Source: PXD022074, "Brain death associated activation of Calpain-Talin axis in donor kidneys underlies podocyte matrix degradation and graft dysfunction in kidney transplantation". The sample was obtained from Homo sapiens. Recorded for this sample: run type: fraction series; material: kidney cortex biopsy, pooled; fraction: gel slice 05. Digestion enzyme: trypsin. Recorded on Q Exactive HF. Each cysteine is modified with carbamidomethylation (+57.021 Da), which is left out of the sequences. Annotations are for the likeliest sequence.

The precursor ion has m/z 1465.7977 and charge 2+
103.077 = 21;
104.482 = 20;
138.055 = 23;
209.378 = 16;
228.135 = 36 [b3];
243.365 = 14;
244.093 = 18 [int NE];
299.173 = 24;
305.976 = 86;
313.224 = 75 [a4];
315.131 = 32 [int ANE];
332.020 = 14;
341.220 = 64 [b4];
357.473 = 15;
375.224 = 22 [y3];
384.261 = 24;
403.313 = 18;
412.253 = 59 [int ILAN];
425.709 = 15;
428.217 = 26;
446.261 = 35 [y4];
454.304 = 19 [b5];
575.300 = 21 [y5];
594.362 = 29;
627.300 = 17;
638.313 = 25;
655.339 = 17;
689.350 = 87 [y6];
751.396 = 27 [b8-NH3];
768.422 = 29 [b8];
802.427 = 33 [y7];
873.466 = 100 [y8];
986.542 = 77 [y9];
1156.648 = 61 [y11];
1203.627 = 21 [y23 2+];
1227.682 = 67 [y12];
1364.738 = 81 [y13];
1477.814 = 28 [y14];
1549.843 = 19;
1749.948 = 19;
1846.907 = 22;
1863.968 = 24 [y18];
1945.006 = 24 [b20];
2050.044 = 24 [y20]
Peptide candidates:
1. IGGILANELSVDEAALHAAVIAINEAVEK (very high, 99%)
Calculated monoisotopic mass: 2929.5761 Da | Precursor mass error: +1.6 ppm | Explained intensity: 70% | Species: Homo sapiens | Measured neutral mass: 2929.581 Da